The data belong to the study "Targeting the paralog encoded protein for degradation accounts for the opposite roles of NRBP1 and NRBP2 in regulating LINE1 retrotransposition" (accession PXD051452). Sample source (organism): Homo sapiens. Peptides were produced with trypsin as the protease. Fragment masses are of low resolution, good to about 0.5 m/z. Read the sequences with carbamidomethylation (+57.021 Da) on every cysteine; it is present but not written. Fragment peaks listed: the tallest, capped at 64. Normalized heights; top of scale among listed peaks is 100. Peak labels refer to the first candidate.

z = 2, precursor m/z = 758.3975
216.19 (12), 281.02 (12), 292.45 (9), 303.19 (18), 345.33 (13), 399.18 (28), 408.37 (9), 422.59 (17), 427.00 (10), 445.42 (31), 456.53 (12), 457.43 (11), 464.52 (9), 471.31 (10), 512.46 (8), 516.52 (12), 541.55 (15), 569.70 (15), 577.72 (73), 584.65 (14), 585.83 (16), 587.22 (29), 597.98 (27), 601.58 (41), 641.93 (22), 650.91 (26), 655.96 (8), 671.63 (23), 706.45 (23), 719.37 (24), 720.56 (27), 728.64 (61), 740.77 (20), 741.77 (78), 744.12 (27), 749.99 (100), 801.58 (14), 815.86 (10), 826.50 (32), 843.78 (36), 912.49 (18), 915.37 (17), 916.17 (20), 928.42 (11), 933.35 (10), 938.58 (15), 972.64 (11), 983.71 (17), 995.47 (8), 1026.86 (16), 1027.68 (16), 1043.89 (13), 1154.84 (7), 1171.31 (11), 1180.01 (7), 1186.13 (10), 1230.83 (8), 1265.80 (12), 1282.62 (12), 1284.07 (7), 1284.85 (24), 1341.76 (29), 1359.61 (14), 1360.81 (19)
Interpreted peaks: y2 +QR = 303.19 | y5 +AAR = 601.58 | y7 +LE = 843.78 | y7^2 = 422.59 | y8 +E = 972.64 | y9 +A = 1043.89 | y11^2 +EQ = 650.91 | b2 +SK = 216.19 | b3 +E = 345.33 | b12 = 1341.76 | b12^2 = 671.63 | y4-H2O = 512.46 | y7-NH3 = 826.50 | y10-NH3 = 1154.84 | y10-H2O^2 = 577.72 | b4-NH3 = 456.53 | a4 = 445.42 | a5 = 516.52
Possible identities: {"SKEQAELEAARQR": "firm"}
Modified residues: none
Theoretical neutral mass: 1514.7801 Da
Mass error: +0.2 ppm
Bonds covered: 8 of 12
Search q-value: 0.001
From protein: Plectin (PLEC, Q15149)
Location: 2098-2110
Taxon: Homo sapiens
Order not shown by the fragments: S1-K2, L7-E8, A9-R11